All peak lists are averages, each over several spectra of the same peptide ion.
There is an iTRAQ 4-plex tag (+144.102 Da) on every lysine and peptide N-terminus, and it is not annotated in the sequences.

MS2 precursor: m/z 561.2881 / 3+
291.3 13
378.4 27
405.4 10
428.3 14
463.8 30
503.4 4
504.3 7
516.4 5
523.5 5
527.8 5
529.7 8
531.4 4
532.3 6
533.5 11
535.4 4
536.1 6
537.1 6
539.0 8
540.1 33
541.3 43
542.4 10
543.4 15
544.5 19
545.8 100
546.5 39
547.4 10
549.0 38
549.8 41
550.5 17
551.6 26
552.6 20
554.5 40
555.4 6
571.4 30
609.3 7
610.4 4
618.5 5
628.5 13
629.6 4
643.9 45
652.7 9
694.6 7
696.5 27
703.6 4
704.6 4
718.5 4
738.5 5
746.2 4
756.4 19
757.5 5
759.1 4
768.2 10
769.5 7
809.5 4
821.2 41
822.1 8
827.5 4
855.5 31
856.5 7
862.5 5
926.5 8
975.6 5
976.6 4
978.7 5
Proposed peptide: GMEFFVAQSYSK
Conf.: very high
Modified residues: only the fixed ones
Monoisotopic mass: 1680.8425 Da
Bonds covered: 6 of 11
Taxon: Arabidopsis thaliana
Residues whose order the peaks leave open: G1-F4, F5-V6, A7-Q8
What each peak is: 291.3 y1, 378.4 y2, 541.3 y3, 628.5 y4, 827.5 y6, 609.3 b4, 855.5 b6, 428.3 b6(2+), 571.4 b9(2+), 696.5 b11(2+), 523.5 y3-18, 809.5 y6-18, 405.4 y6-18(2+), 643.9 b10-18(2+), 463.8 y7(2+) or b7(2+), 756.4 y5 or b5, 926.5 b7 or y7, 542.4 y3 isotope, 629.6 y4 isotope, 856.5 b6 isotope

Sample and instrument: Species of origin: Arabidopsis thaliana. The experiment used CID for fragmentation. Expect fragment mass errors of up to 0.5 m/z.